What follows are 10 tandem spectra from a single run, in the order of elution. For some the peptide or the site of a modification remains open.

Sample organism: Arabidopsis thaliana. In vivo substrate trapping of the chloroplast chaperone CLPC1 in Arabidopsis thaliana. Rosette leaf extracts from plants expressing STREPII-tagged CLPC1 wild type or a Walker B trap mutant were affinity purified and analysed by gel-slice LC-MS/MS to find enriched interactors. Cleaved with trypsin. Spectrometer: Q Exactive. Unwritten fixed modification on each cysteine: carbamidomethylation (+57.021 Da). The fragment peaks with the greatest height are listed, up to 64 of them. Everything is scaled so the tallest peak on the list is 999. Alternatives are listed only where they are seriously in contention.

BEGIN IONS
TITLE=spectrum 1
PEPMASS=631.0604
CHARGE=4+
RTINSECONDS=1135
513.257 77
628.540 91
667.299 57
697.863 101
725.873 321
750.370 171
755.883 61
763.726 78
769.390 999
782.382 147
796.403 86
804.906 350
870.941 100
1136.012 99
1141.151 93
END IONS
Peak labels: 513.257 y15^3+ | 725.873 y14^2+ | 769.390 y15^2+ | 782.382 b7 | 804.906 y16^2+
Proposed peptides:
#1 SFSKGFQMASGGGFSSKRESVSPR: 0.60

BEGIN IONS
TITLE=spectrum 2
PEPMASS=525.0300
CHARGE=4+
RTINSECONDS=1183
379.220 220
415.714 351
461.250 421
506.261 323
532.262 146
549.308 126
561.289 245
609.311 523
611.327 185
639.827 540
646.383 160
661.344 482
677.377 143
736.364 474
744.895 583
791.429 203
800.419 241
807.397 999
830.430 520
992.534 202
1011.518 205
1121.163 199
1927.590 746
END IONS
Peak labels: 609.311 b5 | 611.327 y12^2+ | 639.827 y13^2+ | 736.364 y6 | 744.895 y15^2+ | 800.419 y16-NH3^2+ | 807.397 y7 | 992.534 y9
Proposed peptides:
#1 VMIHQPLGTAGGKATEMSIR: 0.90

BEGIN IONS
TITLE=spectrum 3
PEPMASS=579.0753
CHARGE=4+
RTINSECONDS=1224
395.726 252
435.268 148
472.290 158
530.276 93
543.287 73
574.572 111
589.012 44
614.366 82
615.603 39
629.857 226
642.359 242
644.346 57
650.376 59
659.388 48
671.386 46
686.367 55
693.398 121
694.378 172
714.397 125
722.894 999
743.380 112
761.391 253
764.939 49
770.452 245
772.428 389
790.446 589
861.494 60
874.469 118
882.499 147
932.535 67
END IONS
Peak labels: 435.268 b8^2+ | 472.290 y8^2+ | 543.287 b5 | 574.572 precursor-H2O^4+ | 614.366 a6 | 629.857 y11^2+ | 642.359 b6 | 694.378 y12^2+ | 714.397 y6-NH3 | 722.894 y13^2+ | 770.452 b7 | 772.428 y14^2+
Proposed peptides:
#1 VERGTVKVGETVDLVGLRETR: 0.90

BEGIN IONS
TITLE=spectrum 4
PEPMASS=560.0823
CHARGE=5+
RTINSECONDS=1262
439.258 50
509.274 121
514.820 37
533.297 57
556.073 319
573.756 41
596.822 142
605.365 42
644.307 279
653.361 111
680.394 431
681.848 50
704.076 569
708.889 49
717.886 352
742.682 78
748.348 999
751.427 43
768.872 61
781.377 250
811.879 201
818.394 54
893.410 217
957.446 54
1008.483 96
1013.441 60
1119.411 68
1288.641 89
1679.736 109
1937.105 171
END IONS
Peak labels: 509.274 y5 | 644.307 y12^2+ | 681.848 b12^2+ | 748.348 y20^3+ | 781.377 y21^3+ | 811.879 y15^2+ | 893.410 y16^2+ | 957.446 y17^2+
Proposed peptides:
#1 NIVQVPMTKYSTFPHRSEGDYGAAK: 0.90

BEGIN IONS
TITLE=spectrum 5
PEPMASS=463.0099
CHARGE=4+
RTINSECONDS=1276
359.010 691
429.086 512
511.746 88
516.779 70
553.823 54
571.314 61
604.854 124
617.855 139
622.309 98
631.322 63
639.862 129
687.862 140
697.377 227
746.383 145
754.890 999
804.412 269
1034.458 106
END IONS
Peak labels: 516.779 b9^2+ | 571.314 b5 | 639.862 y11^2+ | 687.862 b12^2+ | 697.377 y12^2+ | 746.383 y13-NH3^2+ | 754.890 y13^2+
Proposed peptides:
#1 KLVDDASRFLNDKVTK: 0.90

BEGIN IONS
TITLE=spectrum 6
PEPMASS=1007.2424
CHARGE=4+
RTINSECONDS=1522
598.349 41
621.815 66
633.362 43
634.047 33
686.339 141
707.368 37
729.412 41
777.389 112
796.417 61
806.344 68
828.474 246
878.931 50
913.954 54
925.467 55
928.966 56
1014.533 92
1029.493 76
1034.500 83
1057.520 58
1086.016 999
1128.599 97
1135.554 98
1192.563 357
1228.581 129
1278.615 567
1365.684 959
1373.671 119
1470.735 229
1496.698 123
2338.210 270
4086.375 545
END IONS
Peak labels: 621.815 b11^2+ | 633.362 y6 | 686.339 b12^2+ | 729.412 b6 | 777.389 b14-H2O^2+ | 796.417 y7 | 828.474 b7 | 878.931 b16^2+ | 925.467 y8 | 1014.533 b9 | 1034.500 b30^3+ | 1057.520 b21^2+ | 1086.016 y21^2+ | 1128.599 b10 | 1135.554 y22^2+ | 1192.563 y23^2+ | 1278.615 y25^2+ | 1365.684 y12 | 1470.735 b13
Proposed peptides:
#1 TQVIRMVGENNEVTANVGGGSSSNKMPTLEEYGTNLTK: 0.90

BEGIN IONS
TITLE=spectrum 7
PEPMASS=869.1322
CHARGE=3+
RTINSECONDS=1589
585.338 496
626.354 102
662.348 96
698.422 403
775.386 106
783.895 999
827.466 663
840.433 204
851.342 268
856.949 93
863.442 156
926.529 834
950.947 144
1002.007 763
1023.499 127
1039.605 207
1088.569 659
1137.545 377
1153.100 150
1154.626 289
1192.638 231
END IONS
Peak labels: 585.338 y5 | 662.348 b12^2+ | 698.422 y6 | 775.386 b14-NH3^2+ | 783.895 b14^2+ | 827.466 y7 | 840.433 b15^2+ | 863.442 precursor-NH3^3+ | 926.529 y8 | 1002.007 b18-H2O^2+ | 1039.605 y9 | 1088.569 y19^2+ | 1154.626 y10 | 1192.638 b11
Proposed peptides:
#1 GIMKPRPVSPEMQDIVELPEIAR: 0.90

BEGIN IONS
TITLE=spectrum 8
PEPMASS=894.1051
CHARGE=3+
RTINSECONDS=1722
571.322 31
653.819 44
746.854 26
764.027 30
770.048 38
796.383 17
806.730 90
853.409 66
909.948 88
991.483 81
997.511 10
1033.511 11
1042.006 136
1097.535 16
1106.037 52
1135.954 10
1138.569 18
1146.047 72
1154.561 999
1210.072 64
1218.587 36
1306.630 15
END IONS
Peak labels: 653.819 y11^2+ | 746.854 y13^2+ | 770.048 y20^3+ | 796.383 y14^2+ | 853.409 y15^2+ | 909.948 y16^2+ | 991.483 y17^2+ | 1042.006 y18^2+ | 1097.535 y19-NH3^2+ | 1106.037 y19^2+ | 1146.047 y20-NH3^2+ | 1154.561 y20^2+ | 1210.072 y21-NH3^2+ | 1218.587 y21^2+ | 1306.630 y11
Proposed peptides:
#1 MIQPQTYLNVADNSGARELMCIR: 0.90

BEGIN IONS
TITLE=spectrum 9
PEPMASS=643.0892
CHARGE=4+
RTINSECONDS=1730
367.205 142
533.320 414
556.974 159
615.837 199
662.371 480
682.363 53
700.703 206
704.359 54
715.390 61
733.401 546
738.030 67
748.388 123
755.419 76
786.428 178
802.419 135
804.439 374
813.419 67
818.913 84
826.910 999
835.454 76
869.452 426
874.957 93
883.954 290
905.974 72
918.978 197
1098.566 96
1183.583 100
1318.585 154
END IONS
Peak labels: 367.205 y6^2+ | 533.320 y4 | 662.371 y5 | 700.703 y19^3+ | 715.390 y6-H2O | 733.401 y6 | 786.428 y7-H2O | 802.419 y15^2+ | 804.439 y7 | 826.910 b15^2+ | 874.957 y16-H2O^2+ | 883.954 y16^2+ | 918.978 b17^2+
Proposed peptides:
#1 (-17.03)-QVMKGLYYGTRESVGLAAEMVKR: 0.90

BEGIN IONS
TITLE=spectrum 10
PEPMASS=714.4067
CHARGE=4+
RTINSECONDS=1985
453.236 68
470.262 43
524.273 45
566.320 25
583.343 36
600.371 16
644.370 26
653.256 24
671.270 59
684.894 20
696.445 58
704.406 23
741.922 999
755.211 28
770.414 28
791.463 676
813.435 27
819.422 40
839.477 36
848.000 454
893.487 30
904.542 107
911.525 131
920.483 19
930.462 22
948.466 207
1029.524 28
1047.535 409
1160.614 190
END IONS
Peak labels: 470.262 int VQEL | 524.273 b9^2+ | 644.370 y5 | 684.894 y12^2+ | 704.406 b6 | 741.922 y14^2+ | 791.463 y15^2+ | 819.422 b7 | 839.477 y16-NH3^2+ | 848.000 y16^2+ | 904.542 y17^2+ | 911.525 y8 | 930.462 b8-H2O | 948.466 b8 | 1029.524 b9-H2O | 1047.535 b9 | 1160.614 b10
Proposed peptides:
#1 LSFKDIDEVILVGGSTRIPAVQELVR: 0.90